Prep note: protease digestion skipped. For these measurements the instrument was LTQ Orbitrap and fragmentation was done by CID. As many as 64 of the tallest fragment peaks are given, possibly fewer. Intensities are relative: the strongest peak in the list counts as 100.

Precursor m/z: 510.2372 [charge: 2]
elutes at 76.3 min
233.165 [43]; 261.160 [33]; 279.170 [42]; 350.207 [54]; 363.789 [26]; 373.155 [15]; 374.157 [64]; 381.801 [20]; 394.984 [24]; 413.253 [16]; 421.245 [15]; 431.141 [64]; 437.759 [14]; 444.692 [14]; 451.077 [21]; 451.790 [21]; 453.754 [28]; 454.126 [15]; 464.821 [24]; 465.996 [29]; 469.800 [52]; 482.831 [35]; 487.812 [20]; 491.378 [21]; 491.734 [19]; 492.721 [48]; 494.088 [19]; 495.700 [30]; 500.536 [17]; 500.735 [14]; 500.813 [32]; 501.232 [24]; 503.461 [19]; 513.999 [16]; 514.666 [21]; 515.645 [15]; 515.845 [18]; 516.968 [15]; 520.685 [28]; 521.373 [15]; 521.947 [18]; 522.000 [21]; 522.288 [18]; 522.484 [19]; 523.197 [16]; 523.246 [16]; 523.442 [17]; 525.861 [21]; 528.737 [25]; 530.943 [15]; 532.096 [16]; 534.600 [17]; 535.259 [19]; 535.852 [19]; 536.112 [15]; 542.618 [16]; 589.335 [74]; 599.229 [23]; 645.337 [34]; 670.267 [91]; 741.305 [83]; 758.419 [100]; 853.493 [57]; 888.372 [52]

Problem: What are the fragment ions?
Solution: y2-H2O = 261.16, y2 = 279.17, y3 = 350.21, y4 = 421.25, b4 = 431.14, precursor-H2O++ = 501.23, y6 = 589.34, b6 = 599.23, b7 = 670.27, b8 = 741.31, b9 = 888.37

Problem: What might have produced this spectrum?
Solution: GEEDPAAAFL
Est. probability: 0.99
Close rivals: none in contention

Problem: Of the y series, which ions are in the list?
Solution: y2, y3, y4 and y6.

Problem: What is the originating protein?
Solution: Clathrin light chain A (CLTA, P09496), residues 27 to 36.

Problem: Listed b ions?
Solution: b4, b6, b7, b8 and b9.